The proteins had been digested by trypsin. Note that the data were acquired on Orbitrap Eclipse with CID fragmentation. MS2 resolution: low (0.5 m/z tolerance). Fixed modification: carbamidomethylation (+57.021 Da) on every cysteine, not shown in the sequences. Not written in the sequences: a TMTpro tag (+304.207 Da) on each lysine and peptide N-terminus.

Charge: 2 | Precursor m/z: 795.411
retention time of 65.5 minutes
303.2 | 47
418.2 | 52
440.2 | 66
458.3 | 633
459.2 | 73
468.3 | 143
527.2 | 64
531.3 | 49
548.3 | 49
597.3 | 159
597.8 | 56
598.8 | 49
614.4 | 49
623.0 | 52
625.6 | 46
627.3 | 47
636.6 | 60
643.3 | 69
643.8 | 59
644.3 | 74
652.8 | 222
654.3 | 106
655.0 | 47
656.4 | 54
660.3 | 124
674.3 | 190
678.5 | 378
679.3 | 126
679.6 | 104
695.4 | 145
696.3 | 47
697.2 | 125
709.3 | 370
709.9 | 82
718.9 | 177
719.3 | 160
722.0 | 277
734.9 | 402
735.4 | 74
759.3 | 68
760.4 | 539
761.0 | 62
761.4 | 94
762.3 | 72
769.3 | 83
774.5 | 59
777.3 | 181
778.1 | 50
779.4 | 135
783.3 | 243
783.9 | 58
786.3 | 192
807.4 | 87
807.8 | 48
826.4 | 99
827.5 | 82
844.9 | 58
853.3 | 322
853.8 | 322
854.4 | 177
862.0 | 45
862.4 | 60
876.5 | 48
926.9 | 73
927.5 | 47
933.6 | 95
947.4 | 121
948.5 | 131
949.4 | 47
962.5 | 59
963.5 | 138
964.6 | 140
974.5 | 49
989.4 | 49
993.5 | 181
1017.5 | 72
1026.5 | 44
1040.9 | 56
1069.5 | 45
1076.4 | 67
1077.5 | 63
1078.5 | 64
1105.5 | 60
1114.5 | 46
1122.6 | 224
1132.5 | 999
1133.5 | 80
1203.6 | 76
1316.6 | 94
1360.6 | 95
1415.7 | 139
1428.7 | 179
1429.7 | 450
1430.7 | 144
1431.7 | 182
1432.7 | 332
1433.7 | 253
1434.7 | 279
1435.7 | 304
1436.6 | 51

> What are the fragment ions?
y(4) = 458.3; y(7) = 807.4; y(9) = 993.5; y(10) = 1122.6; b(1) = 468.3; b(2) = 597.3; b(3) = 654.3; b(4) = 783.3; b(6) = 1017.5; b(7) = 1132.5; b(8) = 1203.6; b(9) = 1316.6; b(10) = 1415.7; y(10)-NH3 = 1105.5; b(7)-H2O = 1114.5; a(5) = 826.4; p-H2O++ = 786.3; y(4) M+1 = 459.2; b(7) M+1 = 1133.5

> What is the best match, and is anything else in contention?
- YEGEAYDALVR - 99%

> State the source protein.
Putative secreted protein (KY5_5174, A0A291QF09), residues 122 to 132.